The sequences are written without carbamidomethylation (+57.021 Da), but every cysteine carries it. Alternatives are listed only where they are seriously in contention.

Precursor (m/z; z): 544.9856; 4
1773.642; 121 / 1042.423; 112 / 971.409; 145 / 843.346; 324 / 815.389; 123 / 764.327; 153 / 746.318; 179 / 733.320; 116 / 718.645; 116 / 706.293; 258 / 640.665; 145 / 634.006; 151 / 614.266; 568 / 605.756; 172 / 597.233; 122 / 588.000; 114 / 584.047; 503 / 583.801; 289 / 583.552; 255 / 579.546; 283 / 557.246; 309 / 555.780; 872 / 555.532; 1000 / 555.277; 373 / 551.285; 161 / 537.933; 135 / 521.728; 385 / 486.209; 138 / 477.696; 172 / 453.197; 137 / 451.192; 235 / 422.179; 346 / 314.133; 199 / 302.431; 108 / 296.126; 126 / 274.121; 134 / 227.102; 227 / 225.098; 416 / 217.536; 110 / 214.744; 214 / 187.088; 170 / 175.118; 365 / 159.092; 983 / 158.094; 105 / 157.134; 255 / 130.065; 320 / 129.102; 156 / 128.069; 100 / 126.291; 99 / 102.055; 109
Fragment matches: 175.118 [y1 +R], 706.293 [y5], 843.346 [y6 +H], 422.179 [y6^2], 971.409 [y7 +Q], 486.209 [y7^2], 521.728 [y8^2 +A], 557.246 [y9^2 +A], 614.266 [y10^2 +N], 225.098 [b2 +SH], 451.192 [b4 +PE], 764.327 [b7 +PES], 158.094 [y1-NH3], 477.696 [y7-NH3^2], 605.756 [y10-NH3^2], 227.102 [PE internal], 296.126 [PES-H2O internal], 314.133 [PES internal], 453.197 [PEPE internal], 102.055 [E immonium], 159.092 [W immonium]
Candidates: {"SHPEPESWNAAQHCQQDR": "very strong, 99%"}
Mods: only the fixed ones; Chemical formula: C89H129N31O32S; Calculated monoisotopic mass: 2175.9141 Da; Explained intensity: 46%; Bond coverage: 10 of 17; From protein: Extracellular matrix protein 1 (ECM1, Q16610); Measured neutral mass: 2175.913 Da

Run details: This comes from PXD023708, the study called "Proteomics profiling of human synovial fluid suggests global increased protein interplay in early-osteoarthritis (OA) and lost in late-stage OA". The sample comes from Homo sapiens. Experimental condition: material: synovial fluid; clinical group: knee osteoarthritis. Digested with trypsin. Mass spectrometer: Q Exactive HF-X. Fragmentation method: HCD.